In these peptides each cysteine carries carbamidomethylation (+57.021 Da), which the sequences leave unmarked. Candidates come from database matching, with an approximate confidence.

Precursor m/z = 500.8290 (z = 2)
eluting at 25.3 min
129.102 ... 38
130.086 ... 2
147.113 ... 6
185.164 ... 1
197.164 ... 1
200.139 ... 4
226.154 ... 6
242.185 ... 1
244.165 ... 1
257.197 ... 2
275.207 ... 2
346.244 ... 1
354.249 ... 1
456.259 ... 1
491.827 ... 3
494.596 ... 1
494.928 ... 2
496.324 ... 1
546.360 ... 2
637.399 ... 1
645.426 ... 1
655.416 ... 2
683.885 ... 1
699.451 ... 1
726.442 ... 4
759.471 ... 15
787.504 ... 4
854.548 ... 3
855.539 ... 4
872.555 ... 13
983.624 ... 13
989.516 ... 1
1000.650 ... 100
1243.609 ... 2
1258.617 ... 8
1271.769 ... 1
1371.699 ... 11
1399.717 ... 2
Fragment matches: 147.113 y1, 275.207 y2, 346.244 y3, 546.360 y5, 645.426 y6, 759.471 y7, 872.555 y8, 242.185 b2, 655.416 b6, 854.548 b8, 129.102 y1-H2O, 130.086 y1-NH3, 257.197 y2-H2O, 637.399 b6-H2O, 491.827 parent-H2O 2+, 1000.650 parent
Proposed sequence: KINVTVAKK
Match probability: 99%
Other possibilities: nothing close
Mods: none
Molecular formula: C45H85N13O12
Theoretical neutral mass: 999.6441 Da
Cleavages seen: 7 of 8
Source protein: RNA-binding protein 28 (RBM28, Q9NW13)
Protein positions: 72-80
Taxon: Homo sapiens
Measured neutral mass: 999.643 Da
Order taken from the database: T5-V6

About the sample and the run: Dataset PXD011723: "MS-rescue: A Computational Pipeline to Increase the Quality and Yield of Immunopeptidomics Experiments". The sample was obtained from Homo sapiens. Immunopeptidomics of the Jurkat T-cell leukemia line, in which HLA class I peptides were isolated after cell lysis with different detergents at concentrations above or below their critical micelle concentration. The data serve to test a computational pipeline that refines peptide-spectrum assignment using the HLA allele binding specificities of the cell line. Proteolytic digestion was not part of the sample preparation. Mass spectrometer used: Orbitrap Fusion Lumos.